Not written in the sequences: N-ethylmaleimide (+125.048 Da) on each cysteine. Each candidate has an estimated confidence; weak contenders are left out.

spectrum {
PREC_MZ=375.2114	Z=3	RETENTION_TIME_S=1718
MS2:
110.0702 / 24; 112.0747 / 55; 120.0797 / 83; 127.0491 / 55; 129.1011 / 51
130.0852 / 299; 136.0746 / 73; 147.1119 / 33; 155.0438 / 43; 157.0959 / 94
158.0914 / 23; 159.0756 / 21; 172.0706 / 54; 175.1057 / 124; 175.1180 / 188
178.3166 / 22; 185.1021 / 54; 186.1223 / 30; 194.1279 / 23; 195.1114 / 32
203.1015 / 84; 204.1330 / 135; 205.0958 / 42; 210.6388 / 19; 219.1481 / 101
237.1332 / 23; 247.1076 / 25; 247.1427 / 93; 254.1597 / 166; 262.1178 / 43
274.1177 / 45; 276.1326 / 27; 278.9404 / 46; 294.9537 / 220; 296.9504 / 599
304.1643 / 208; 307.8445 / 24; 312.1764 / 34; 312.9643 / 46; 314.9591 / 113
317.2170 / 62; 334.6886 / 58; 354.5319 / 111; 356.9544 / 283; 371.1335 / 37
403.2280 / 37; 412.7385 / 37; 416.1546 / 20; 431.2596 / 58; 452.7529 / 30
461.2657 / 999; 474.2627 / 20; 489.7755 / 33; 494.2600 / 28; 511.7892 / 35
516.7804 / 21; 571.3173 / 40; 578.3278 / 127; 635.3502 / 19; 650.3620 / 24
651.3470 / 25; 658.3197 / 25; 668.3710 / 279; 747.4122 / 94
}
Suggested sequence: TTPRPPALDR
ID confidence: secure, 99%
Chemical formula: C48H82N16O15
Error: -1.9 ppm
Explained intensity: 34%
Bond coverage: 8 of 9
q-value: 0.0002
Observed mass: 1122.612 Da
Annotated peaks: 461.27 y8^2+ | 668.37 y6 | 175.12 y1 | 175.11 a2 | 203.10 b2 | 334.69 y6^2+ | 571.32 y5 | 412.74 y7^2+ | 403.23 y3 | 511.79 y9^2+ | 452.75 y8-17^2+ | 494.26 int PPALD | 651.35 y6-17 | 650.36 b6 | 307.84 y8^3+ | 158.09 y1-17 | 474.26 y4

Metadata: Species listed for the study: Yarrowia lipolytica and Rhodotorula toruloides. Experimental condition: strain: IFO0880; material: cells; method: label-free data-dependent acquisition, Orbitrap Fusion Lumos. The protein sample was treated with trypsin for digestion. The data were collected using HCD fragmentation.